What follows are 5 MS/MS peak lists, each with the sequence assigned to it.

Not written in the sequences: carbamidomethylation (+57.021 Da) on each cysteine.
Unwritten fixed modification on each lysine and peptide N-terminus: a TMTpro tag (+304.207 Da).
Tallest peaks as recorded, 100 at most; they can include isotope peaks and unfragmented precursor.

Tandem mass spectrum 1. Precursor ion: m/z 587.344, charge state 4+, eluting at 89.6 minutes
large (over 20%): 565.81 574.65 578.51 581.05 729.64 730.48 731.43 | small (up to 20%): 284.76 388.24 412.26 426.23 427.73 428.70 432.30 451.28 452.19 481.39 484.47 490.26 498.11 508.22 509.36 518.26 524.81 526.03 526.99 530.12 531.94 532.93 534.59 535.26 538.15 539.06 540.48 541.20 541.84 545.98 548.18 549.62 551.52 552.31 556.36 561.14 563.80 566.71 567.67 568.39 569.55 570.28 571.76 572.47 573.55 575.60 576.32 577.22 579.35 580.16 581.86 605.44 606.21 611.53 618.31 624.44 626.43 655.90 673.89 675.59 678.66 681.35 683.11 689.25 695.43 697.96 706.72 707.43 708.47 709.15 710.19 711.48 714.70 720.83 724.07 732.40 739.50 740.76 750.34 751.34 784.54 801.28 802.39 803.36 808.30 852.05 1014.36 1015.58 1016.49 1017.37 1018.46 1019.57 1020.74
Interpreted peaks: 427.73 -> y6^3, 451.28 -> y1, 551.52 -> y9^3, 580.16 -> b2, 695.43 -> b3
Suggested sequence: FQDELESGKRPK
Assignment confidence: 90%
Modified residues: only the fixed ones | Molecular formula: C86[13C]21H175N21[15N]6O30 | Neutral mass: 2345.347 Da | Order not fixed by the main ion series: F1-Q2, E4-E6, S7-P11

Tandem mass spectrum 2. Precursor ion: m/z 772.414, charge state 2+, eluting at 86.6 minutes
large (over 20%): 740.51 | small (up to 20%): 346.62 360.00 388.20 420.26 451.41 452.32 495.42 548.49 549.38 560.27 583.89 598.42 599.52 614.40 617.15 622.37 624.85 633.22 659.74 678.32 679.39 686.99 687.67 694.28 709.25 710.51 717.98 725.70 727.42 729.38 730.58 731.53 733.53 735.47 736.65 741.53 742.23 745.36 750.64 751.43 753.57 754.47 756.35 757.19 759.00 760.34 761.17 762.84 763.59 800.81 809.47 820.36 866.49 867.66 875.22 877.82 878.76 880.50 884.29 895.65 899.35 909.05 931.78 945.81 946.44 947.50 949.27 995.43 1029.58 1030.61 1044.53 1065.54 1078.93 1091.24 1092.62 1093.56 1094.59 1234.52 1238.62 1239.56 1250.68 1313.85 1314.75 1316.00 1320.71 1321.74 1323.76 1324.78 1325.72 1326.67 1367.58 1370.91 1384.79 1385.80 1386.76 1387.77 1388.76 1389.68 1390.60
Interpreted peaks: 452.32 -> b1, 598.42 -> y2, 599.52 -> y2 iso1, 735.47 -> y3, 736.65 -> y3 iso1, 763.59 -> parent-H2O^2, 866.49 -> y4, 867.66 -> y4 iso1, 1092.62 -> y6, 1093.56 -> b6, 1094.59 -> b6 iso1
Suggested sequence: M[Oxidation]PEMHFK
Assignment confidence: 90%
Modified residues: oxidation on M1 | Molecular formula: C57[13C]14H112N12[15N]4O17S2 | Neutral mass: 1542.813 Da | Order not fixed by the main ion series: P2-E3

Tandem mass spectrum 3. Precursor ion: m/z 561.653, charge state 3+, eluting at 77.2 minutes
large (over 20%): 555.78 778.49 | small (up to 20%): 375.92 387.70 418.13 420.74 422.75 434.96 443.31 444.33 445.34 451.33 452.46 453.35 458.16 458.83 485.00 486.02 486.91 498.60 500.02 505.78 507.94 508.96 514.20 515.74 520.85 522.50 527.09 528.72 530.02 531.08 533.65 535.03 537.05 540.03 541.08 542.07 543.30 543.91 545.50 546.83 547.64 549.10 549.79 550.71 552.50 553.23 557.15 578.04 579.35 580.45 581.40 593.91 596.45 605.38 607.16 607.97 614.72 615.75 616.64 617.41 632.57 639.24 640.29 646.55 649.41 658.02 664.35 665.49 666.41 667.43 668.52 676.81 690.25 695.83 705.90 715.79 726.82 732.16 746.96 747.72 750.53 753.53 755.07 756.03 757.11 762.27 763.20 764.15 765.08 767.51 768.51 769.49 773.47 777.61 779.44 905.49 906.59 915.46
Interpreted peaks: 444.33 -> y5-H2O^2, 451.33 -> y1, 453.35 -> y5^2, 458.16 -> b5^2, 508.96 -> b6^2, 552.50 -> b7^2, 555.78 -> parent-H2O^3, 580.45 -> y2, 581.40 -> y2 iso1, 665.49 -> b3, 666.41 -> b3 iso1, 667.43 -> y3, 668.52 -> y3 iso1, 768.51 -> y4, 769.49 -> y4 iso1, 778.49 -> b4, 779.44 -> b4 iso1, 905.49 -> y5, 906.59 -> y5 iso1
Suggested sequence: SCLIHTSEK
Assignment confidence: 99%
Modified residues: only the fixed ones | Molecular formula: C60[13C]14H125N15[15N]4O22S | Neutral mass: 1681.937 Da | Order not fixed by the main ion series: S1-L3

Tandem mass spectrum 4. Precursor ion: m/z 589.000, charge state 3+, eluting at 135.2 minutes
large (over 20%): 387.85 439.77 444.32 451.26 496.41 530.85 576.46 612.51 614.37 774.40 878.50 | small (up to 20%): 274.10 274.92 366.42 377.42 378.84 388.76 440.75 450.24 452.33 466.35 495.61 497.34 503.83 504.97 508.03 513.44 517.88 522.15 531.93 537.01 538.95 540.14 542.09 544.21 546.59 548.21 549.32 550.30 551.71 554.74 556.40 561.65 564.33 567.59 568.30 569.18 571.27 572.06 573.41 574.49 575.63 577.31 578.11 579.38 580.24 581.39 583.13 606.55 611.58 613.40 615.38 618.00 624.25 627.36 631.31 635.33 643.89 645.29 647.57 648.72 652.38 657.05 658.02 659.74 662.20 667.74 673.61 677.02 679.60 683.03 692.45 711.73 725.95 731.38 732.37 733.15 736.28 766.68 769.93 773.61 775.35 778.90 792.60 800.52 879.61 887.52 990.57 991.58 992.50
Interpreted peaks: 387.85 -> y3^2, 439.77 -> b5^2, 444.32 -> y4^2, 451.26 -> y1, 452.33 -> y1 iso1, 496.41 -> b6^2, 517.88 -> y5^2, 576.46 -> b7^2, 583.13 -> parent-H2O^3, 614.37 -> y2, 615.38 -> y2 iso1, 658.02 -> b8^2, 731.38 -> b4, 732.37 -> b4 iso1, 774.40 -> y3, 775.35 -> y3 iso1, 878.50 -> b5, 879.61 -> b5 iso1, 887.52 -> y4, 991.58 -> b6, 992.50 -> b6 iso1
Suggested sequence: SPELFLCYK
Assignment confidence: 99%
Modified residues: only the fixed ones | Molecular formula: C70[13C]14H131N13[15N]4O21S | Neutral mass: 1763.978 Da | Order not fixed by the main ion series: S1-L4

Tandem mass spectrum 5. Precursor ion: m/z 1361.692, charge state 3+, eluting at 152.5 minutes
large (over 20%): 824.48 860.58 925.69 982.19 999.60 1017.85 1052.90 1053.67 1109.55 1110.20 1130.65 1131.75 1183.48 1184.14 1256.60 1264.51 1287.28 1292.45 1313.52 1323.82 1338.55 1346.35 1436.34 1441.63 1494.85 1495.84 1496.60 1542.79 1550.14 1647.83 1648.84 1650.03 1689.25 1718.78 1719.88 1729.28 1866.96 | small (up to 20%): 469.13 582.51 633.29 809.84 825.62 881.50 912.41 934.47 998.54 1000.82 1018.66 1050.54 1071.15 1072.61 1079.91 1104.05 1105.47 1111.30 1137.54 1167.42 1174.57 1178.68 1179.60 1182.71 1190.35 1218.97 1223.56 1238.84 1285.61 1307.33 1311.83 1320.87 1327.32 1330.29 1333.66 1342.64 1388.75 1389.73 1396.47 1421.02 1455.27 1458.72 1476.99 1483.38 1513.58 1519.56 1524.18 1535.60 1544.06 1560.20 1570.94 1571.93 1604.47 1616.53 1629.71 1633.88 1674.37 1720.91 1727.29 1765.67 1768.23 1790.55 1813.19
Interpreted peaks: 582.51 -> y2, 824.48 -> y12^2, 912.41 -> y5, 934.47 -> b6, 982.19 -> b16^2, 999.60 -> y6, 1017.85 -> b17^2, 1109.55 -> b19^2, 1130.65 -> y7, 1131.75 -> y7 iso1, 1183.48 -> b20^2, 1218.97 -> b21^2, 1396.47 -> y23^2, 1494.85 -> b12, 1495.84 -> b12 iso1, 1542.79 -> b27^2, 1647.83 -> y12, 1718.78 -> y13, 1719.88 -> y13 iso1
Suggested sequence: IFVGNVDGADTTPEELAALFAPYGTVMSCAVMK
Assignment confidence: 90%
Modified residues: only the fixed ones | Molecular formula: C170[13C]14H290N38[15N]4O55S3 | Neutral mass: 4082.054 Da | Order not fixed by the main ion series: I1-V6, D7-D10, P13-L16, A18-L19, P22-V26, C29-V31, M32-K33

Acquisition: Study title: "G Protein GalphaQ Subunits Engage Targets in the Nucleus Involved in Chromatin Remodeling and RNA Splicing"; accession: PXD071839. The biological source of the sample is Homo sapiens. Experimental condition: strain: HEK293A; material: cells; extract: streptavidin pulldown of biotinylated proteins; multiplexed conditions: Galphaq(Q209L)-TurboID, Galphaq(wild type)-TurboID, TurboID-CaaX control. Digested with trypsin. Fragmentation was carried out by CID, with Orbitrap Fusion as the instrument. Fragment m/z values are accurate only to about 0.5.